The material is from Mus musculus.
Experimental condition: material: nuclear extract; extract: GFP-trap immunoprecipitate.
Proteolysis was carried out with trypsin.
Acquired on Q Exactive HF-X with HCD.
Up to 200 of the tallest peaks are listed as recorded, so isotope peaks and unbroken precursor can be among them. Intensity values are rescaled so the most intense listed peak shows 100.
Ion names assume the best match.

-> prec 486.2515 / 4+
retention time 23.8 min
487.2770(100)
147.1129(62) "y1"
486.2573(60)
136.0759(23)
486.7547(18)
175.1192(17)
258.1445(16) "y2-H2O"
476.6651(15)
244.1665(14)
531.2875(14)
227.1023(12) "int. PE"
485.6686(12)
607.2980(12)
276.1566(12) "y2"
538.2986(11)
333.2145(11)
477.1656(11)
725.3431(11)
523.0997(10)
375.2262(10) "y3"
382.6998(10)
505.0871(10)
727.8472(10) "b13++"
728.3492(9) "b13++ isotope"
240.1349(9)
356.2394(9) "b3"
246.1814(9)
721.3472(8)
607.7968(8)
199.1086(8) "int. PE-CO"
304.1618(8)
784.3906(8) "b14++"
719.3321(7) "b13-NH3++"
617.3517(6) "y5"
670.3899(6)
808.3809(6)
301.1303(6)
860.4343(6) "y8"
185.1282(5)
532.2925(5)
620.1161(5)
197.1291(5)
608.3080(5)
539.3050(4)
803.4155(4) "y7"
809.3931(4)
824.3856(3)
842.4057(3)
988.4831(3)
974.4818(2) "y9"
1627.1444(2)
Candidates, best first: {"RKAPEEEKNGGEELVEK": "99%"}
Modified residues: none
Elemental formula: C81H136N24O31
Theoretical neutral mass: 1940.9803 Da
Error: -1.8 ppm
Share of listed intensity explained: 28%
Backbone bonds with an ion: 9 of 16
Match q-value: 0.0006
Stretches of unproven order: R1-A3, P4-K8, G11-E12